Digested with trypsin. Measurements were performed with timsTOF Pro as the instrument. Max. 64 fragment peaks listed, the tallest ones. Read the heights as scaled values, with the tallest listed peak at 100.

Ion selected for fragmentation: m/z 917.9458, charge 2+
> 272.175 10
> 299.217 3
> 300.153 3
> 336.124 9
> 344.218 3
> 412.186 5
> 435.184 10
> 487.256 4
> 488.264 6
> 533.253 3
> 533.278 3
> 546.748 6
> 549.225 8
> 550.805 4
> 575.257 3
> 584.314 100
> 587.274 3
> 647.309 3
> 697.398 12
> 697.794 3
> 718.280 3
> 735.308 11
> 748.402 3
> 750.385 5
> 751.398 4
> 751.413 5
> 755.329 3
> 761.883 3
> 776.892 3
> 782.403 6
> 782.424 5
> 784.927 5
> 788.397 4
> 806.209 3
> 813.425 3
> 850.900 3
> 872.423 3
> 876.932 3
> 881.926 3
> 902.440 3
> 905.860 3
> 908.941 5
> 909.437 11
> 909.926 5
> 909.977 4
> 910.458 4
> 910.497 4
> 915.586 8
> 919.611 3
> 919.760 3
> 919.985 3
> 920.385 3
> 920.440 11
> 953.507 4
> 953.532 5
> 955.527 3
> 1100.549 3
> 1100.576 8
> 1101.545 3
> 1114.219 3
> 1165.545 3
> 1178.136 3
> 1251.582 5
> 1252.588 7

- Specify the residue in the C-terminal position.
  Arginine [R].

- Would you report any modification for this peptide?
  Yes, deamidation on N2.

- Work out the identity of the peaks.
  * 272.175 = y_2 +PR
* 487.256 = y_5 +GSA
* 584.314 = y_6 +P
* 697.398 = y_7 +I
* 953.507 = y_9 +QQ
* 1100.576 = y_10 +F
* 550.805 = y_10^2
* 750.385 = y_13^2 +VNW
* 336.124 = b_3 +GN[+0.9840]Y
* 435.184 = b_4 +V
* 549.225 = b_5 +N
* 735.308 = b_6 +W
* 1251.582 = b_10
* 718.280 = b_6-17
* 908.941 = p-18^2
* 909.437 = p-17^2
* 1252.588 = b_10 M+1

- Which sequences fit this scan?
  GN[+0.9840]YVNWFQQIPGSAPR
Match probability: 0.95

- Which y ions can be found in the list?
  y2, y5, y6, y7, y9, y10 and y13.

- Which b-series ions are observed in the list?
  b3, b4, b5, b6 and b10.

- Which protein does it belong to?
  Ig lamda chain variable region (A0A6B9SCV7), residues 34 to 49 (other genes whose proteins hold it: 2).

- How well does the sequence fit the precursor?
  Referenced to the computed m/z of 917.9472, the error is -1.5 ppm.